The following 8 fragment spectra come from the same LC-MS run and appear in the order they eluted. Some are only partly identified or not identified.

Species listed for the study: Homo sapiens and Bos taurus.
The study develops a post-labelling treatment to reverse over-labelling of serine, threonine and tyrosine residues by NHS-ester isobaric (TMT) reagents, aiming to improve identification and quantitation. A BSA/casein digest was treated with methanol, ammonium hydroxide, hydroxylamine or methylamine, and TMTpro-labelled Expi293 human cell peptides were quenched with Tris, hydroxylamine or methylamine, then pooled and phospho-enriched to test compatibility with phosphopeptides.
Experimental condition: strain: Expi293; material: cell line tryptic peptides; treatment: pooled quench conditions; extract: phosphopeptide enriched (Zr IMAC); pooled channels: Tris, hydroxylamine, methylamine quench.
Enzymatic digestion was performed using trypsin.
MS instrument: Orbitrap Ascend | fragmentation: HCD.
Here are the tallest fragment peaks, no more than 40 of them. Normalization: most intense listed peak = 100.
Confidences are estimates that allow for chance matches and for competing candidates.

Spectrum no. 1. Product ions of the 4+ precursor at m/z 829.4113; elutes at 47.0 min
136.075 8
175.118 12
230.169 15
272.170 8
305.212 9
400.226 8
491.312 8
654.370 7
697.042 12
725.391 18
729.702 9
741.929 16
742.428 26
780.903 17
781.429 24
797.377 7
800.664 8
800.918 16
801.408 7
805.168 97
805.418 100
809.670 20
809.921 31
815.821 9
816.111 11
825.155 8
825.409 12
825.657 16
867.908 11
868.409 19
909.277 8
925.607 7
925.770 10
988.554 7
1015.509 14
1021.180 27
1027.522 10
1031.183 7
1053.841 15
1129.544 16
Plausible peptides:
1) (+304.21)-SVYATMGDHENRS(+79.97)PVK(+304.21)EPVEQPR (0.90)
Assigned peaks: 175.118 y1 | 272.170 y2 | 400.226 y3 | 725.391 y6 | 741.929 y10 2+ | 491.312 b2 | 654.370 b3 | 1129.544 b8 | 867.908 b13-H3PO4 2+ | 825.155 prec-NH3 4+ | 136.075 immonium Y | 305.212 cleaved tag | 742.428 y10 2+ M+1 | 825.409 prec-NH3 4+ M+1 | 825.657 prec-NH3 4+ M+2 | 868.409 b13-H3PO4 2+ M+1

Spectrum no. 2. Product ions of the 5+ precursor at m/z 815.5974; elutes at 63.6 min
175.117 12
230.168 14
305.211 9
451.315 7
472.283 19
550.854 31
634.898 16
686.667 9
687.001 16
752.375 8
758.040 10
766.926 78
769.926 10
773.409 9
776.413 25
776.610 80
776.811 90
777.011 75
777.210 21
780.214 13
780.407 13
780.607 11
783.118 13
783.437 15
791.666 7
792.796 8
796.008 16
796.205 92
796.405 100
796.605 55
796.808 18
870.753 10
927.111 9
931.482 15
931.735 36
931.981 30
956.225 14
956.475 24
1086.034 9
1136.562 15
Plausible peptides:
1) (+304.21)-MK(+304.21)DNEEREQSSDLTPS(+79.97)GDVS(+79.97)PVK(+304.21)PLSR (0.65)
2) (+304.21)-MK(+304.21)DNEEREQSSDLT(+79.97)PSGDVS(+79.97)PVK(+304.21)PLSR (0.15)
3) something else (0.20)
The peaks do not settle the modification site.
Assigned peaks for the leading candidate: 175.117 y1 | 472.283 y4 | 550.854 y7 2+ | 686.667 b12 3+ | 1086.034 b13 2+ | 1136.562 b14 2+ | 758.040 b14 3+ | 634.898 y9-H3PO4 2+ | 796.008 prec-H3PO4 5+ | 305.211 cleaved tag | 687.001 b12 3+ M+1

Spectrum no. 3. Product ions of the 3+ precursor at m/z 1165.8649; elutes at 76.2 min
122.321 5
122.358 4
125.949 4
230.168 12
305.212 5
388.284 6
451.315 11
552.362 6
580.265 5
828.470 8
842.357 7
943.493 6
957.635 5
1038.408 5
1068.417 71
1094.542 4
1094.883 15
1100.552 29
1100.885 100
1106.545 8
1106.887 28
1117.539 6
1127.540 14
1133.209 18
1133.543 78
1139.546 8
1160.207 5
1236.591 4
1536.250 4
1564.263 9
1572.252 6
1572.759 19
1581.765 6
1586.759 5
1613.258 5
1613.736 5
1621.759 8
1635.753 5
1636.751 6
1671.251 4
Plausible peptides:
1) (+304.21)-RASSK(+304.21)GGGGYTC(+57.02)QS(+79.97)GS(+79.97)GWDEFTK(+304.21) (0.10)
2) (+304.21)-RASS(+79.97)K(+304.21)GGGGYTC(+57.02)QSGS(+79.97)GWDEFTK(+304.21) (0.05)
3) (+304.21)-RASS(+79.97)K(+304.21)GGGGYTC(+57.02)QS(+79.97)GSGWDEFTK(+304.21) (0.05)
4) (+304.21)-RAS(+79.97)SK(+304.21)GGGGYTC(+57.02)QSGS(+79.97)GWDEFTK(+304.21) (0.05)
5) something else (0.75)
The peaks do not settle the modification site.
Assigned peaks for the leading candidate: 451.315 y1 | 552.362 y2 | 828.470 y4 | 943.493 y5 | 1106.545 b16-H3PO4 2+ | 1133.209 prec-H3PO4 3+ | 1160.207 prec-NH3 3+ | 305.212 cleaved tag

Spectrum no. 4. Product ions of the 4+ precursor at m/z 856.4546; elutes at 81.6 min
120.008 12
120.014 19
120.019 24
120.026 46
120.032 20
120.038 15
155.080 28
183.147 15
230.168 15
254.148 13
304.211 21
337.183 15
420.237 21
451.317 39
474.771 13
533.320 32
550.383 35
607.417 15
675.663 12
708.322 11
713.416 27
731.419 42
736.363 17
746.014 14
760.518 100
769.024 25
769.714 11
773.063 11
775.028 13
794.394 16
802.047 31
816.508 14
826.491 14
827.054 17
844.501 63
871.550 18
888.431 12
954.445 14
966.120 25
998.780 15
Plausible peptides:
1) (+304.21)-NK(+304.21)STSSAM(+15.99)SGSHQDLS(+79.97)VIQPIVK(+304.21) (0.10)
2) (+304.21)-NK(+304.21)STSSAM(+15.99)SGS(+79.97)HQDLSVIQPIVK(+304.21) (0.10)
3) (+304.21)-NK(+304.21)STS(+79.97)SAM(+15.99)SGSHQDLSVIQPIVK(+304.21) (0.10)
4) (+304.21)-NK(+304.21)STSS(+79.97)AM(+15.99)SGSHQDLSVIQPIVK(+304.21) (0.10)
5) something else (0.60)
The peaks do not settle the modification site.
Assigned peaks for the leading candidate: 451.317 y1 | 550.383 y2 | 760.518 y4 | 775.028 b16 3+ | 888.431 b19 3+ | 871.550 y5-NH3

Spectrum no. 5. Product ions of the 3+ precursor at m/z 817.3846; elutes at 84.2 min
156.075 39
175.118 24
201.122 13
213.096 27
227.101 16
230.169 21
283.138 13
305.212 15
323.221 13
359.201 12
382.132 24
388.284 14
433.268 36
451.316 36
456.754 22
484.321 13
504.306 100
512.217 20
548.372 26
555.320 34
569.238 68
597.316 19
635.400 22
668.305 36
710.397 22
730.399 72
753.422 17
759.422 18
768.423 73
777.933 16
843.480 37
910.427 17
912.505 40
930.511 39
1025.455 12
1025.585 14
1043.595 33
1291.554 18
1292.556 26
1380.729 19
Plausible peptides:
1) (+304.21)-QAPELSLSS(+79.97)QDLEVGGNQGH (0.50)
2) (+304.21)-QAPELSLS(+79.97)SQDLEVGGNQGH (0.45)
The peaks do not settle the modification site.
Assigned peaks for the leading candidate: 156.075 y1 | 213.096 y2 | 512.217 y5 | 569.238 y6 | 668.305 y7 | 910.427 y9 | 1025.455 y10 | 433.268 b1 | 504.306 b2 | 730.399 b4 | 843.480 b5 | 930.511 b6 | 1043.595 b7 | 912.505 b6-H2O | 1025.585 b7-H2O | 201.122 LS internal | 227.101 PE internal | 305.212 cleaved tag

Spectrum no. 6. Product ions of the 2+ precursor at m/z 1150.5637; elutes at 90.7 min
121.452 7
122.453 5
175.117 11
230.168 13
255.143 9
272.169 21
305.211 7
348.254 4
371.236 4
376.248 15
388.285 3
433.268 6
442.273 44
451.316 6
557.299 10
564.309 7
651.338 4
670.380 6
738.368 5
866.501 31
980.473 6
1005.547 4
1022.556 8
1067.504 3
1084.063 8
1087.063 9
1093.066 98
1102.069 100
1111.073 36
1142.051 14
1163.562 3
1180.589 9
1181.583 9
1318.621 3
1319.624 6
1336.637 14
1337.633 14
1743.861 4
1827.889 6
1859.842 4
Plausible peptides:
1) (+304.21)-AGMSSNQSISS(+79.97)PVLDAVPR (0.90)
2) (+304.21)-AGMSSNQSIS(+79.97)SPVLDAVPR (0.10)
The peaks do not settle the modification site.
Assigned peaks for the leading candidate: 175.117 y1 | 272.169 y2 | 371.236 y3 | 442.273 y4 | 557.299 y5 | 670.380 y6 | 866.501 y8 | 376.248 b1 | 433.268 b2 | 564.309 b3 | 651.338 b4 | 738.368 b5 | 980.473 b7 | 1067.504 b8 | 1180.589 b9 | 255.143 y2-NH3 | 1022.556 y10-H3PO4 | 1163.562 b9-NH3 | 1336.637 b11-H3PO4 | 348.254 a1 | 1142.051 prec-NH3 2+ | 305.211 cleaved tag | 1181.583 b9 M+1 | 1337.633 b11-H3PO4 M+1

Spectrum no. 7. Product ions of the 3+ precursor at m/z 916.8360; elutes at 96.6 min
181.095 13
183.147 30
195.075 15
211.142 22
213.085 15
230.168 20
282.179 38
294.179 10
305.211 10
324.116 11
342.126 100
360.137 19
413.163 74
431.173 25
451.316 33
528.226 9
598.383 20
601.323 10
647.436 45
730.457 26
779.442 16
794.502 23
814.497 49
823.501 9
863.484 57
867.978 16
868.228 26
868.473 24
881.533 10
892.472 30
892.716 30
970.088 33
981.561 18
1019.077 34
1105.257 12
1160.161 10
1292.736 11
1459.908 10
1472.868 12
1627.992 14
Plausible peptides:
1) (+42.01)-SETAPLAPTIPAPAEK(+304.21)T(+79.97)PVK(+304.21) (0.90)
Assigned peaks: 451.316 y1 | 647.436 y3 | 779.442 y8 2+ | 863.484 y10 2+ | 1019.077 y13 2+ | 360.137 b3 | 431.173 b4 | 528.226 b5 | 1459.908 y8-H3PO4 | 730.457 y8-H3PO4 2+ | 1627.992 y10-H3PO4 | 814.497 y10-H3PO4 2+ | 970.088 y13-H3PO4 2+ | 342.126 b3-H2O | 413.163 b4-H2O | 183.147 PL-CO internal | 211.142 PL internal | 282.179 APL internal | 305.211 cleaved tag

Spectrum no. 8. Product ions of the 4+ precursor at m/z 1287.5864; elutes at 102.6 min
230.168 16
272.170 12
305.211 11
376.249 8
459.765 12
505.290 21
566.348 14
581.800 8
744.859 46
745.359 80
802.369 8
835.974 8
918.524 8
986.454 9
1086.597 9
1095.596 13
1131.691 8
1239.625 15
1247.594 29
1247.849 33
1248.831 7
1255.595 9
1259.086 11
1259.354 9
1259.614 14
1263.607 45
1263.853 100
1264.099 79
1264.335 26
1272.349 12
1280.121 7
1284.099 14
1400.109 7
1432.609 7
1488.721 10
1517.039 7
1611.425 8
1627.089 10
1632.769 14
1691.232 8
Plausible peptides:
1) (+304.21)-AEPPK(+304.21)PEVVDSTES(+79.97)IPVSDEDSDAM(+15.99)VDDPNDEDFVPFRPR (0.15)
2) (+304.21)-AEPPK(+304.21)PEVVDSTESIPVSDEDS(+79.97)DAM(+15.99)VDDPNDEDFVPFRPR (0.15)
3) (+304.21)-AEPPK(+304.21)PEVVDS(+79.97)TESIPVSDEDSDAM(+15.99)VDDPNDEDFVPFRPR (0.15)
4) (+304.21)-AEPPK(+304.21)PEVVDSTESIPVS(+79.97)DEDSDAM(+15.99)VDDPNDEDFVPFRPR (0.15)
5) something else (0.40)
The peaks do not settle the modification site.
Assigned peaks for the leading candidate: 272.170 y2 | 918.524 y7 | 459.765 y7 2+ | 581.800 y9 2+ | 1488.721 y12 | 744.859 y12 2+ | 802.369 y13 2+ | 376.249 b1 | 505.290 b2 | 1131.691 b5 | 566.348 b5 2+ | 835.974 b10 2+ | 1259.614 y10-H2O | 305.211 cleaved tag | 745.359 y12 2+ M+1